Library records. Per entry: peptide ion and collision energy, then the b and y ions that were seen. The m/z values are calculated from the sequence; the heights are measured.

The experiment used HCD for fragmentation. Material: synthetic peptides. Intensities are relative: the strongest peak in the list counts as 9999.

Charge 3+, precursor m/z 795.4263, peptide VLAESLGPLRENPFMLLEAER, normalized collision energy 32
(175.119 : 1438) [y1]
(213.160 : 4758) [b2]
(284.197 : 1433) [b3]
(375.199 : 1164) [y3]
(413.239 : 183) [b4]
(500.271 : 142) [b5]
(504.241 : 781) [y4]
(553.289 : 221) [y9^2+]
(613.356 : 158) [b6]
(617.325 : 1544) [y5]
(730.409 : 1588) [y6]
(752.882 : 372) [y12^2+]
(857.951 : 2461) [y14^2+]
(861.450 : 1929) [y7]
(886.462 : 9052) [y15^2+]
(943.004 : 2500) [y16^2+]
(986.520 : 6137) [y17^2+]
(1008.518 : 199) [y8]
(1051.041 : 3508) [y18^2+]
(1086.560 : 9999) [y19^2+]
(1105.571 : 1412) [y9]
(1105.580 : 1412) [b20^2+]
(1143.102 : 635) [y20^2+]
(1279.700 : 495) [b12]
(1348.657 : 222) [y11]

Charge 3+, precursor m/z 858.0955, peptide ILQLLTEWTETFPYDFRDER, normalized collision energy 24
(227.175 : 2176) [b2]
(304.162 : 2032) [y2]
(355.234 : 5117) [b3]
(468.318 : 2091) [b4]
(581.402 : 1452) [b5]
(788.357 : 1793) [y12^2+]
(881.397 : 3672) [y13^2+]
(945.918 : 2759) [y14^2+]
(996.442 : 9999) [y15^2+]
(1052.984 : 5527) [y16^2+]
(1109.526 : 3650) [y17^2+]
(1173.556 : 5156) [y18^2+]

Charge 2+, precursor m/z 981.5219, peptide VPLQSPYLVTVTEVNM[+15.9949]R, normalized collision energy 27
(175.119 : 899) [y1]
(197.128 : 1847) [b2]
(310.213 : 1180) [b3]
(322.154 : 282) [y2]
(436.197 : 633) [y3]
(438.271 : 3225) [b4]
(525.303 : 4982) [b5]
(535.266 : 640) [y4]
(664.308 : 666) [y5]
(719.374 : 981) [y12^2+]
(762.890 : 391) [y13^2+]
(765.356 : 2199) [y6]
(785.419 : 400) [b7]
(864.424 : 929) [y7]
(898.503 : 1686) [b8]
(931.988 : 4799) [y16^2+]
(965.472 : 4753) [y8]
(997.572 : 1745) [b9]
(1064.541 : 2949) [y9]
(1098.619 : 260) [b10]
(1177.625 : 914) [y10]
(1197.688 : 352) [b11]
(1340.688 : 384) [y11]
(1437.741 : 9999) [y12]
(1524.773 : 4668) [y13]
(1652.831 : 1135) [y14]
(1765.915 : 1274) [y15]